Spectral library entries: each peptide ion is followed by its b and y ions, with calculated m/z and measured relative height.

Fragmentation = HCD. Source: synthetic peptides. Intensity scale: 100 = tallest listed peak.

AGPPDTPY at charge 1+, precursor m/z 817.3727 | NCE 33
m=226.119;h=12 b3
m=279.134;h=28 y2
m=323.171;h=4 b4
m=380.182;h=7 y3
m=438.198;h=4 b5
m=495.209;h=4 y4
m=539.246;h=35 b6
m=592.261;h=7 y5
m=689.314;h=100 y6

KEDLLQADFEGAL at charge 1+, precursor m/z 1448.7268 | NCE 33
m=258.145;h=28 b2
m=373.172;h=46 b3
m=486.256;h=50 b4
m=599.340;h=99 b5
m=727.398;h=84 b6
m=798.436;h=55 b7
m=850.394;h=11 y8
m=913.463;h=100 b8
m=1060.531;h=19 b9
m=1189.573;h=22 b10
m=1317.632;h=10 b12

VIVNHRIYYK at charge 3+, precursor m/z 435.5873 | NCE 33
m=147.113;h=68 y1
m=213.160;h=36 b2
m=310.176;h=48 y2
m=440.245;h=27 y6++
m=473.239;h=20 y3
m=497.267;h=65 y7++
m=546.801;h=100 y8++
m=586.324;h=8 y4
m=603.343;h=59 y9++
m=742.425;h=14 y5
m=879.484;h=45 y6
m=993.526;h=58 y7
m=1092.595;h=7 y8

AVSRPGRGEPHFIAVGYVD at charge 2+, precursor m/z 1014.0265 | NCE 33
m=171.113;h=10 b2
m=414.246;h=35 b4
m=572.802;h=29 b11++
m=646.336;h=41 b12++
m=702.878;h=57 b13++
m=738.397;h=90 b14++
m=781.443;h=24 b8
m=787.931;h=47 b15++
m=816.442;h=65 b16++
m=885.458;h=16 y16++
m=897.974;h=100 b17++
m=910.485;h=53 b9
m=947.508;h=78 b18++
m=1117.568;h=22 y10
m=1613.807;h=24 y15